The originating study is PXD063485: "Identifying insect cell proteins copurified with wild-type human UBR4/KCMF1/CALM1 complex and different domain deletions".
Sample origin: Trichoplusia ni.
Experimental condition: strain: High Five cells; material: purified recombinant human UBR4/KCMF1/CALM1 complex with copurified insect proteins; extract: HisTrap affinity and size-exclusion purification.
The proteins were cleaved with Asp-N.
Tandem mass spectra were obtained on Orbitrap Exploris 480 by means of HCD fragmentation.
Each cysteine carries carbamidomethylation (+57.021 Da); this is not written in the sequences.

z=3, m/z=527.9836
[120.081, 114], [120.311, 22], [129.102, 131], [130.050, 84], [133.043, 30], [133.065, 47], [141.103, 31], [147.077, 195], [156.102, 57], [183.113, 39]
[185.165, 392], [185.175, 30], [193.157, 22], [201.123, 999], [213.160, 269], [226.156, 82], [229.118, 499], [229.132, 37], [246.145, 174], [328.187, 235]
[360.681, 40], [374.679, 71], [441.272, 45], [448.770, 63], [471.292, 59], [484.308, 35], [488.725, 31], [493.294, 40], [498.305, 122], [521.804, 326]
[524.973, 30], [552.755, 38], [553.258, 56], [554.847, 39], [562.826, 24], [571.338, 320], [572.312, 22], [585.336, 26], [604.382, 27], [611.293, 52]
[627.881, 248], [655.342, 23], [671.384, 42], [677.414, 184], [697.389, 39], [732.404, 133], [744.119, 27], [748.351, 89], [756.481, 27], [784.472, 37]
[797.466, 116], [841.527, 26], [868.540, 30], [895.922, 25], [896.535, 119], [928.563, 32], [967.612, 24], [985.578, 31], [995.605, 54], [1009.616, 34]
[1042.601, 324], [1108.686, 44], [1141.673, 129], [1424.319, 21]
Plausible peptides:
  DIVLVGGSTRIPKVQ: low, 50%
  DLVLVGGSTRIPKVQ: low, 50%
Neutral mass: 1580.929 Da
Explained peaks under the best match: {"130.050": "y1-NH3", "147.077": "y1", "185.165": "int. IV-CO", "201.123": "a2", "213.160": "int. IV", "226.156": "int. PK", "229.118": "b2", "246.145": "y2", "328.187": "b3", "441.272": "b4", "471.292": "y4", "493.294": "y9²⁺", "521.804": "y10²⁺", "562.826": "y11-NH3²⁺", "571.338": "y11²⁺", "627.881": "y12²⁺", "677.414": "y13²⁺", "841.527": "y7", "928.563": "y8", "985.578": "y9", "1042.601": "y10", "1141.673": "y11"}